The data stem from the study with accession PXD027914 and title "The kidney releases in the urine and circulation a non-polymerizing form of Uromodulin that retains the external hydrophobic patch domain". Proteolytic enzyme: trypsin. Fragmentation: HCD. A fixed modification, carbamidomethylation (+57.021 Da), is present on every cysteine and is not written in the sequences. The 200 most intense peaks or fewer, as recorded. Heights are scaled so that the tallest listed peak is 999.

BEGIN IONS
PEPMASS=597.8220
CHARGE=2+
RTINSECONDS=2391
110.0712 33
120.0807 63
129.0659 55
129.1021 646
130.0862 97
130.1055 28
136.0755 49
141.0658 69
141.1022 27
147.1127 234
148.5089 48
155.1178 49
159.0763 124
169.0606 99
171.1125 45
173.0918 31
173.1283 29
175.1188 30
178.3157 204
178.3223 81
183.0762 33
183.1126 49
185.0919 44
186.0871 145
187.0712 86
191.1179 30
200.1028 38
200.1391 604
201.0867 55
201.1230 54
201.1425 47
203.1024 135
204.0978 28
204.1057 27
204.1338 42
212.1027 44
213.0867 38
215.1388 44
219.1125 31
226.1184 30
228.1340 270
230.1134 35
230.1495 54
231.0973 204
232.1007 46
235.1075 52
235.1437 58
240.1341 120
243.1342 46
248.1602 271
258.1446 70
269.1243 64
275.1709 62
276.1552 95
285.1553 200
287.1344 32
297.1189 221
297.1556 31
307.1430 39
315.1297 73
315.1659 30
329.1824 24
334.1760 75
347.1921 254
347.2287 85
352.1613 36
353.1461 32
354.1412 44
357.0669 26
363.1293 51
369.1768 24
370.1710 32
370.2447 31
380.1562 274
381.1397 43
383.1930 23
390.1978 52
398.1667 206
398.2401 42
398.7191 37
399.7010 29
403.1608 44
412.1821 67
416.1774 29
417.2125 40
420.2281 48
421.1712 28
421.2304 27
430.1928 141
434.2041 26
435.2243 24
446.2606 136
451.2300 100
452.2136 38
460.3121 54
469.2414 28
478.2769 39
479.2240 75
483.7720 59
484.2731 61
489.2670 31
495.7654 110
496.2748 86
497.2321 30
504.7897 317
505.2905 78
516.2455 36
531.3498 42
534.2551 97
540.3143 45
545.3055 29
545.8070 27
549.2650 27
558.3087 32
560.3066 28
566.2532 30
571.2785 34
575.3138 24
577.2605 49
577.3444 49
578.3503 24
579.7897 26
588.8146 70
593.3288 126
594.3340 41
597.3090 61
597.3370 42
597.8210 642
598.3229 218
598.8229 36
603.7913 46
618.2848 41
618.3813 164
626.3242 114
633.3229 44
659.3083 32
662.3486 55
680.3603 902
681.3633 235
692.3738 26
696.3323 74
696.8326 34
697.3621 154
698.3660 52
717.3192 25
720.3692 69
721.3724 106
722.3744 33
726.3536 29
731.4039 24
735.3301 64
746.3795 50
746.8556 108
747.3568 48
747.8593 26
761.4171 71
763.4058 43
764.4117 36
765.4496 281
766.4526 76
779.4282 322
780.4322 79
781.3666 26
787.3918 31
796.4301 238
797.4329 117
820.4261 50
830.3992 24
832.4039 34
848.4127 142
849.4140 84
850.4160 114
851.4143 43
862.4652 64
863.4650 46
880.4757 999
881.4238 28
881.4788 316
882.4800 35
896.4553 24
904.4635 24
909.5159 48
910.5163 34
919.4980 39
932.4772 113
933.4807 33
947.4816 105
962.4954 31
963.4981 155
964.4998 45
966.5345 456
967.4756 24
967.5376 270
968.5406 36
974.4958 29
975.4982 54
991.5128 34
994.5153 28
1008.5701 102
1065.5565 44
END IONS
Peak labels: y1 (147.1127) | y2 (248.1602) | y3 (347.2287) | y4 (460.3121) | y5 (531.3498) | y6 (618.3813) | y7 (765.4496) | y8 (880.4757) | y9 (1008.5701) | y9 2+ (504.7897) | b2 (187.0712) | b3 (315.1659) | b4 (430.1928) | b5 (577.2605) | b7 (735.3301) | b8 (848.4127) | b9 (947.4816) | y1-H2O (129.1021) | y1-NH3 (130.0862) | y2-H2O (230.1495) | y8-H2O (862.4652) | y9-NH3 2+ (496.2748) | y10-H2O 2+ (560.3066) | b2-H2O (169.0606) | b3-H2O (297.1556) | b4-H2O (412.1821) | b7-H2O (717.3192) | b8-H2O (830.3992) | a2 (159.0763) | a5 (549.2650) | precursor-H2O 2+ (588.8146) | precursor 2+ (597.8210) | int DFSA (421.1712) | imm F (120.0807) | y1-H2O 13C (130.1055) | y9 2+ 13C (505.2905) | precursor 2+ 13C (598.3229) | precursor 2+ 13C2 (598.8229) | y7 13C (766.4526) | b8 13C (849.4140) | y8-H2O 13C (863.4650) | y8 13C (881.4788) | y8 13C2 (882.4800)
Candidates, best first:
  GEKDFSALVTK - 99%
Formula: C53H87N13O18; Theoretical neutral mass: 1193.6292 Da; Mass error: +0.2 ppm; Bond coverage: 9 of 10
Likely co-fragmented peptide: EGQTVSFVAEK, 2+, precursor 597.80. Ions: y2 (276.1552) | b3 (315.1297) | y3 (347.1921) | b4 (416.1774) | y4 (446.2606) | y5 (593.3288) | y6 (680.3603) | y7 (779.4282) | y10 (1065.5565)